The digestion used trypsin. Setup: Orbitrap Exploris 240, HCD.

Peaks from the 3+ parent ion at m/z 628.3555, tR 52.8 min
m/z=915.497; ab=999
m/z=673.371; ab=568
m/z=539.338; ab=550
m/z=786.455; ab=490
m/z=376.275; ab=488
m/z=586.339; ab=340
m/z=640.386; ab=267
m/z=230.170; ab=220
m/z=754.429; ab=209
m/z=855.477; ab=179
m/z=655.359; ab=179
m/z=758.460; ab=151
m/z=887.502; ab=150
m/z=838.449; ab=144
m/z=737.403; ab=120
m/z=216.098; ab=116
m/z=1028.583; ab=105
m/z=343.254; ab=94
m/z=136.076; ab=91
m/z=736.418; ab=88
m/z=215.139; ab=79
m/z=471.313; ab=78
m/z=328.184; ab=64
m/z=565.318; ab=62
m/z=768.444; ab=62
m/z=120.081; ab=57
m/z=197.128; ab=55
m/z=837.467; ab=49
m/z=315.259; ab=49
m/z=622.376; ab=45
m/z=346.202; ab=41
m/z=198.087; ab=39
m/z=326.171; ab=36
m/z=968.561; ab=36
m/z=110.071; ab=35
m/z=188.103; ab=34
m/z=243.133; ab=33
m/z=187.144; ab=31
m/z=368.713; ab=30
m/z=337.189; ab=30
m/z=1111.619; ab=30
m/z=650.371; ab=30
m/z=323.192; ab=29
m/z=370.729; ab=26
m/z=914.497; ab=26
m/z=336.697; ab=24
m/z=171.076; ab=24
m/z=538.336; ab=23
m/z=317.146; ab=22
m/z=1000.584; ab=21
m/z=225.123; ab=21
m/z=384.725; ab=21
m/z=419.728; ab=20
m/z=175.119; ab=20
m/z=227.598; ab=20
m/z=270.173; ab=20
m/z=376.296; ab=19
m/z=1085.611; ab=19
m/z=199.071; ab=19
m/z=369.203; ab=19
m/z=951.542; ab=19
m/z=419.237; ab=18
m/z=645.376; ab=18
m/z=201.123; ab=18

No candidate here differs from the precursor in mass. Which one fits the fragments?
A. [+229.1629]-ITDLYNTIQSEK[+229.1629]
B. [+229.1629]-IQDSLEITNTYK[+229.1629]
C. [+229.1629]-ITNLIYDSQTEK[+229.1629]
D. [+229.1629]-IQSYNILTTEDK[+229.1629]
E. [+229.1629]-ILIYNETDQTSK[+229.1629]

B, peptide [+229.1629]-IQDSLEITNTYK[+229.1629]. Looking at matched b and y ions, we get 2 for A, 14 for B, 2 for C, 3 for D and 2 for E.

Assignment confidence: 0.99
Identified fragments: 136.076 = Imm-Y, 187.144 = int IT-CO, 188.103 = int TN-CO, 197.128 = int IT-H2O, 198.087 = int TN-H2O, 201.123 = int SL, 215.139 = int IT, 216.098 = int TN, 225.123 = int LE-H2O, 230.170 = intact tag, 243.133 = int LE, 270.173 = y2(2+), 315.259 = a1, 317.146 = int TNT, 343.254 = b1, 368.713 = y4-H2O(2+), 369.203 = y4-NH3(2+), 376.275 = y1, 419.237 = y5-H2O(2+), 419.728 = y5-NH3(2+), 471.313 = b2, 539.338 = y2, 586.339 = b3, 622.376 = y3-H2O, 640.386 = y3, 645.376 = a4, 655.359 = b4-H2O, 673.371 = b4, 736.418 = y4-H2O, 737.403 = y4-NH3, 754.429 = y4, 758.460 = a5, 768.444 = b5-H2O, 786.455 = b5, 837.467 = y5-H2O, 838.449 = y5-NH3, 855.477 = y5, 887.502 = a6, 915.497 = b6, 951.542 = y6-NH3, 968.561 = y6, 1000.584 = a7, 1028.583 = b7, 1111.619 = b8-H2O